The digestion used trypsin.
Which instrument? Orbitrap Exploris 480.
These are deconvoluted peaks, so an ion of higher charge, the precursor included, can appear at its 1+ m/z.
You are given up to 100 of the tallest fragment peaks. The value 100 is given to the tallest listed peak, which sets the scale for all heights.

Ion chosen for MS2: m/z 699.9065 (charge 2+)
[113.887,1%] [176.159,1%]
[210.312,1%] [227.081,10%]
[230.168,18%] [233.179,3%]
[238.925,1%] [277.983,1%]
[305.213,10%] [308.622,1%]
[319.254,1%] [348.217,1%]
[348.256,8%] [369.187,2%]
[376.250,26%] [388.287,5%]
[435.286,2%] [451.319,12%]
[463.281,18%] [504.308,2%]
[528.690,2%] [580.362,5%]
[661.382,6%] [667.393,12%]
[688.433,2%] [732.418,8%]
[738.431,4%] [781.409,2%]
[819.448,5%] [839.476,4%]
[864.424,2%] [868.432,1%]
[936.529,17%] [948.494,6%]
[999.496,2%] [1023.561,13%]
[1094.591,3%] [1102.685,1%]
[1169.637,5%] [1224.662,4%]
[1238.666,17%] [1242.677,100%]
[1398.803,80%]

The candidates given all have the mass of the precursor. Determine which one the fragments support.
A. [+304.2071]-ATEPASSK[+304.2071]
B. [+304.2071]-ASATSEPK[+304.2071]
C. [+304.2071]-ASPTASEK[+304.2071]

Candidate C. b and y ions that find a matching peak: 4 for A, 6 for B and 13 for C.

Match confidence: 0.99
Fragment assignments: prec = 1398.80, b1 = 376.25, b2 = 463.28, y6 = 936.53, y7 = 1023.56, y1 = 451.32, y3 = 667.39, intact tag = 305.21, b5 = 732.42, a1 = 348.26, b4 = 661.38, b7 = 948.49, b6 = 819.45, y2 = 580.36, y4 = 738.43, y5 = 839.48, a2 = 435.29